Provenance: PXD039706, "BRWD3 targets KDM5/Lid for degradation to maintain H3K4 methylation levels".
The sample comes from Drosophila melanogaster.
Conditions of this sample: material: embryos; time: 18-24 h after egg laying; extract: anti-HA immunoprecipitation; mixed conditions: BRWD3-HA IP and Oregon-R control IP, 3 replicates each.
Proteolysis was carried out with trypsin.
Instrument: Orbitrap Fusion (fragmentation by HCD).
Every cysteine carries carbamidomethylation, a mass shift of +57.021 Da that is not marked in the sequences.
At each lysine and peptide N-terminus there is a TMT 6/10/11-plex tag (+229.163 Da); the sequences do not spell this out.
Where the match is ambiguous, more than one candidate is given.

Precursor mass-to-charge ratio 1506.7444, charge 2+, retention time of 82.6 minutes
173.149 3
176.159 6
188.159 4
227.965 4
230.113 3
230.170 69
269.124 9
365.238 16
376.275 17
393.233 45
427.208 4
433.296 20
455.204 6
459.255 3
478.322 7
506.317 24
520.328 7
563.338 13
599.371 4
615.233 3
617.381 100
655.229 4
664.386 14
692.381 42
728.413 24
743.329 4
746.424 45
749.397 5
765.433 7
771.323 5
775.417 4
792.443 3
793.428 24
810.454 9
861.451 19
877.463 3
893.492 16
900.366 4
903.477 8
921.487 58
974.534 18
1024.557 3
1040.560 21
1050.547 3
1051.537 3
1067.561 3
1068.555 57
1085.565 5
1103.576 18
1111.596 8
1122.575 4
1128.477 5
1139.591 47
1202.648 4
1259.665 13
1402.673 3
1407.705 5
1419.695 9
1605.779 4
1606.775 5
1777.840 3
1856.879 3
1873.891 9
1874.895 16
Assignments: 230.113: internal TQ, 230.170: intact tag, 269.124: internal PGN, 365.238: a1, 376.275: y1, 393.233: b1, 433.296: y2, 455.204: internal PGNW, 478.322: a2, 506.317: b2, 520.328: y3, 563.338: b3, 599.371: y4-H2O, 615.233: internal PGNWC, 617.381: y4, 664.386: a4, 692.381: b4, 728.413: y5-H2O, 746.424: y5, 765.433: a5, 775.417: b5-H2O, 793.428: b5, 861.451: y6, 893.492: a6, 903.477: b6-H2O, 921.487: b6, 974.534: y7, 1040.560: a7, 1050.547: b7-H2O, 1051.537: b7-NH3, 1068.555: b7, 1085.565: y8-H2O, 1103.576: y8, 1111.596: a8, 1122.575: b8-NH3, 1139.591: b8, 1202.648: y9, 1259.665: y10, 1402.673: y11-NH3, 1407.705: b11, 1419.695: y11, 1605.779: y12, 1606.775: y12 isotope, 1856.879: y15-NH3, 1873.891: y15, 1874.895: y15 isotope
Proposed peptides:
#1 YLGETQFAPGNWCGVELDEPSGK (confident, 99%)
Mods: only the fixed ones
Monoisotopic mass: 3011.4741 Da
Explained intensity: 92%
Backbone bonds with an ion: 20 of 22
Neutral mass: 3011.474 Da
Order not shown by the fragments: P9-N11